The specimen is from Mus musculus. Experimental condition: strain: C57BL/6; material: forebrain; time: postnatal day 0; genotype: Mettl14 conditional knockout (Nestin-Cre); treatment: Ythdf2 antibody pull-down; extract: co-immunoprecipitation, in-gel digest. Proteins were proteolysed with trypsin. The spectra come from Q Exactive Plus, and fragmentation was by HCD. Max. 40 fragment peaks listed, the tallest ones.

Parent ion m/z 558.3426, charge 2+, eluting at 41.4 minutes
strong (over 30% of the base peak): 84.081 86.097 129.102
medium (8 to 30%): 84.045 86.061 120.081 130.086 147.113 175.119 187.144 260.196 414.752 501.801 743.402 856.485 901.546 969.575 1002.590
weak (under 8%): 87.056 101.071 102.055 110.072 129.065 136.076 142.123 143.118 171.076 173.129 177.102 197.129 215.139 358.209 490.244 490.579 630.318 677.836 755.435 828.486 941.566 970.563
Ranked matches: {"ITSD[+57.0215]RLLIK": "70%"}
Precursor neutral mass: 1114.671 Da
Assigned peaks:
* 147.113 = y1
* 260.196 = y2
* 901.546 = y7
* 1002.590 = y8
* 501.801 = y8^2+
* 215.139 = b2
* 630.318 = b5
* 743.402 = b6
* 856.485 = b7
* 969.575 = b8
* 129.102 = y1-H2O
* 130.086 = y1-NH3
* 197.129 = b2-H2O
* 187.144 = a2
* 828.486 = a7
* 84.081 = imm. K-NH3
* 86.097 = imm. L/I